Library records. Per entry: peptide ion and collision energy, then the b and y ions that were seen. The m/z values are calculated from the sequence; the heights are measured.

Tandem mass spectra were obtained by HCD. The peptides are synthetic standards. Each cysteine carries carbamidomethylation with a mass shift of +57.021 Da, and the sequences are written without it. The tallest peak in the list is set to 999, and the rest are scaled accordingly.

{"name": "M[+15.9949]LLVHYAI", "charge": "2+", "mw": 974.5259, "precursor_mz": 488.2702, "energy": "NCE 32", "mz": [132.102, 203.139, 261.127, 305.673, 366.202, 374.211, 387.204, 422.723, 473.279, 503.261, 602.330, 610.338, 715.414, 773.401, 828.498, 844.439], "y": [999, 430, 569, 300, 140, 569, 290, 90, 320, 649, 400, 799, 509, 210, 150, 260], "ann": ["y(1)", "y(2)", "b(2)", "b(5)++", "y(3)", "b(3)", "b(6)++", "b(7)++", "b(4)", "y(4)", "y(5)", "b(5)", "y(6)", "b(6)", "y(7)", "b(7)"]}

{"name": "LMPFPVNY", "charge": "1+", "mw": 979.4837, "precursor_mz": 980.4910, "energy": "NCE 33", "mz": [182.081, 245.132, 296.124, 342.185, 492.245, 639.314, 736.366], "y": [20, 400, 470, 140, 999, 140, 300], "ann": ["y(1)", "b(2)", "y(2)", "b(3)", "y(4)", "y(5)", "y(6)"]}

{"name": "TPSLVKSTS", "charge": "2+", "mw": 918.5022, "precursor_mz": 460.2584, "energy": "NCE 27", "mz": [106.050, 199.108, 207.098, 286.140, 357.213, 361.208, 399.224, 407.737, 409.735, 422.225, 498.292, 521.293, 626.387, 634.377, 713.419, 721.409, 814.467, 818.462], "y": [50, 230, 40, 40, 20, 20, 50, 40, 999, 120, 40, 220, 10, 100, 30, 340, 10, 50], "ann": ["y(1)", "b(2)", "y(2)", "b(3)", "b(7)++", "y(7)++", "b(4)", "b(8)++", "y(8)++", "y(4)", "b(5)", "y(5)", "b(6)", "y(6)", "b(7)", "y(7)", "b(8)", "y(8)"]}

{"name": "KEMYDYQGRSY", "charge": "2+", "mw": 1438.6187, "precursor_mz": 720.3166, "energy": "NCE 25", "mz": [182.081, 258.145, 269.113, 389.185, 425.214, 482.236, 552.249, 586.264, 591.748, 610.294, 629.780, 667.276, 773.358, 830.339, 888.385, 958.398, 1051.448, 1182.488, 1311.531], "y": [20, 130, 40, 230, 30, 220, 140, 150, 30, 170, 120, 330, 629, 80, 500, 70, 589, 999, 719], "ann": ["y(1)", "b(2)", "y(2)", "b(3)", "y(3)", "y(4)", "b(4)", "b(9)++", "y(9)++", "y(5)", "b(10)++", "b(5)", "y(6)", "b(6)", "y(7)", "b(7)", "y(8)", "y(9)", "y(10)"]}

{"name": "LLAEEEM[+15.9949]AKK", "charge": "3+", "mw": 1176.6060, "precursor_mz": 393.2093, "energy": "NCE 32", "mz": [147.113, 227.175, 275.208, 311.665, 346.245, 376.186, 440.708, 476.226, 493.280, 532.768, 622.323, 751.365, 880.408, 951.445], "y": [637, 396, 362, 34, 293, 103, 190, 551, 241, 69, 431, 999, 431, 224], "ann": ["y(1)", "b(2)", "y(2)", "y(5)++", "y(3)", "y(6)++", "y(7)++", "y(8)++", "y(4)", "y(9)++", "y(5)", "y(6)", "y(7)", "y(8)"]}

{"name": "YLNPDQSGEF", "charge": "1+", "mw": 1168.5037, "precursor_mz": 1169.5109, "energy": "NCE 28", "mz": [277.155, 391.198, 439.182, 488.250, 567.241, 603.277, 682.268, 731.336, 779.321, 818.368, 875.389, 893.364, 1004.432], "y": [70, 160, 10, 20, 90, 50, 20, 130, 999, 100, 60, 190, 100], "ann": ["b(2)", "b(3)", "y(4)", "b(4)", "y(5)", "b(5)", "y(6)", "b(6)", "y(7)", "b(7)", "b(8)", "y(8)", "b(9)"]}

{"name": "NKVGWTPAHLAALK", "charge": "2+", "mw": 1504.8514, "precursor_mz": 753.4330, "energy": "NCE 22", "mz": [147.113, 243.145, 331.234, 342.214, 399.235, 515.355, 585.314, 623.838, 632.364, 680.380, 686.362, 696.411, 820.504, 921.552, 1107.631, 1164.652, 1263.721], "y": [100, 579, 100, 839, 130, 100, 240, 170, 250, 519, 260, 200, 529, 500, 150, 999, 609], "ann": ["y(1)", "b(2)", "y(3)", "b(3)", "b(4)", "y(5)", "b(5)", "b(12)++", "y(12)++", "b(13)++", "b(6)", "y(13)++", "y(8)", "y(9)", "y(10)", "y(11)", "y(12)"]}

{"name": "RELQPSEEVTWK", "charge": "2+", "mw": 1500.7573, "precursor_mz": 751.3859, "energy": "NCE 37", "mz": [147.113, 286.151, 333.192, 356.193, 399.235, 420.714, 434.240, 485.235, 527.294, 533.308, 585.293, 662.351, 711.378, 840.421, 969.464, 975.478, 1068.532, 1169.580, 1355.659], "y": [427, 73, 489, 21, 83, 21, 250, 62, 603, 52, 52, 31, 104, 375, 999, 42, 229, 302, 42], "ann": ["y(1)", "b(2)", "y(2)", "b(6)++", "b(3)", "b(7)++", "y(3)", "b(8)++", "b(4)", "y(4)", "b(10)++", "y(5)", "b(6)", "b(7)", "b(8)", "y(8)", "b(9)", "b(10)", "b(11)"]}

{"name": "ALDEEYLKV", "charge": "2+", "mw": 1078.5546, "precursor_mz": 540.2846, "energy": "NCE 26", "mz": [118.086, 185.128, 246.181, 300.155, 359.265, 429.198, 481.745, 504.766, 522.329, 558.241, 651.371, 721.304, 780.414, 834.388, 895.441, 962.483, 1008.525], "y": [40, 310, 190, 90, 50, 20, 20, 60, 70, 30, 80, 80, 140, 70, 999, 10, 50], "ann": ["y(1)", "b(2)", "y(2)", "b(3)", "y(3)", "b(4)", "b(8)++", "y(8)++", "y(4)", "b(5)", "y(5)", "b(6)", "y(6)", "b(7)", "y(7)", "b(8)", "y(8)"]}